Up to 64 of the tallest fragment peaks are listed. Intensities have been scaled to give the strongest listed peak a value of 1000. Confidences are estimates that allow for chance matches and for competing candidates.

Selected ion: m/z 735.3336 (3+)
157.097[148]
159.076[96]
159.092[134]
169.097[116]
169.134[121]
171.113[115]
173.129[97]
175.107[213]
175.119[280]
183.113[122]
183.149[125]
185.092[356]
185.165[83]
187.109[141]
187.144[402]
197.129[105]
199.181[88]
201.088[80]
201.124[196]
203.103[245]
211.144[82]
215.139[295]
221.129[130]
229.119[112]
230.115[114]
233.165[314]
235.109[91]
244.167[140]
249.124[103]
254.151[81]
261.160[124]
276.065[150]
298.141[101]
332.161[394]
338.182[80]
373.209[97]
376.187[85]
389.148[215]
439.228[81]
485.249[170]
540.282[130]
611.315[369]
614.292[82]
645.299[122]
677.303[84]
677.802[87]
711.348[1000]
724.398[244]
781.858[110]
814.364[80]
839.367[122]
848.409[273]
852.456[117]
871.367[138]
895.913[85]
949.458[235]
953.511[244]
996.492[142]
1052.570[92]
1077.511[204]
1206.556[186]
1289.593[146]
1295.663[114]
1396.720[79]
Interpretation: TTFLDC(cam)LM(ox)EQTHPEFYR
Chance of being right: 99%
Chemical formula: C97H142N24O31S2
Calculated monoisotopic mass: 2202.9714 Da
Precursor mass error: +3.4 ppm
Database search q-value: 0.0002
Precursor neutral mass: 2202.979 Da
Order not fixed by the main ion series: F3-L4, D5-L7
Fragment ions:
175.107: a2
175.119: y1
185.092: b2-H2O
203.103: b2
332.161: b3-H2O
338.182: y2
376.187: FLD internal
389.148: LDC(cam) internal
485.249: y3
614.292: y4
645.299: y10-CH4SO²⁺
677.303: y10²⁺
677.802: y10²⁺+i
711.348: y5
839.367: y13-CH4SO²⁺
848.409: y6
871.367: y13²⁺
949.458: y7
1077.511: y8
1206.556: y9
1289.593: y10-CH4SO
Looks chimeric with: LTGTLEGHTGWVTQIATYTR, 3+, precursor 735.72. Ions: b2 215.139, b4 373.209, y3 439.228, y4 540.282, y5 611.315, y6 724.398, y7 852.456, y8 953.511, y9 1052.570, y12 1396.720

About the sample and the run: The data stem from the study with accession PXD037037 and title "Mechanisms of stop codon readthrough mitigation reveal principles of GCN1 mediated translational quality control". Organisms in this study: Caenorhabditis elegans and Homo sapiens. Protein cleavage by trypsin. Acquired on Q Exactive HF with HCD.